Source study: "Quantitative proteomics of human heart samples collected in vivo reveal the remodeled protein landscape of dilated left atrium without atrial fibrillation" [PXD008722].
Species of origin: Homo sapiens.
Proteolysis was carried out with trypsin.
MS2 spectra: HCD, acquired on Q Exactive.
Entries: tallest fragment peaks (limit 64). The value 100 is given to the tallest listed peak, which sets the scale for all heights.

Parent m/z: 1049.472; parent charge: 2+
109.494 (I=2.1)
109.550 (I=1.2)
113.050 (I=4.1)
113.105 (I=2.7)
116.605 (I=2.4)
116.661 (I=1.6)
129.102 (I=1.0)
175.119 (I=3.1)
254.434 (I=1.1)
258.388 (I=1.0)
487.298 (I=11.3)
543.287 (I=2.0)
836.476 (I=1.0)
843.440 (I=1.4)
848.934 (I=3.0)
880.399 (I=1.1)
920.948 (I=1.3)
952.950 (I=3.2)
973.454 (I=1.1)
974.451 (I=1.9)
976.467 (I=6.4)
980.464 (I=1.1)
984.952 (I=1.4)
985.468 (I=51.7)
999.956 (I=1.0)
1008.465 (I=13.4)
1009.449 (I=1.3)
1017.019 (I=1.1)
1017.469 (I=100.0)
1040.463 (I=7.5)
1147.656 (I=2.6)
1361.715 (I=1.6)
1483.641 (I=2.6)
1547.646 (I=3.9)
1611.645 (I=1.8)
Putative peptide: EREM(+15.99)VATQQEMM(+15.99)DAQLR
How sure: 0.50
Other contenders: EREM(+15.99)VATQQEM(+15.99)MDAQLR - 0.40
The peaks do not settle the modification site.
Protein: NADH dehydrogenase [ubiquinone] 1 beta subcomplex subunit 7 (NDUFB7, P17568)
Location: 36-52
Neutral mass: 2096.929 Da
Peaks accounted for, taking the likeliest candidate: 175.12 y1, 487.30 y4, 880.40 y7, 952.95 y16-CH4SO(2+), 984.95 y16(2+), 1009.45 y8, 1017.47 p-CH4SO(2+), 1040.46 p-H2O(2+), 1547.65 b13-CH4SO, 1611.65 b13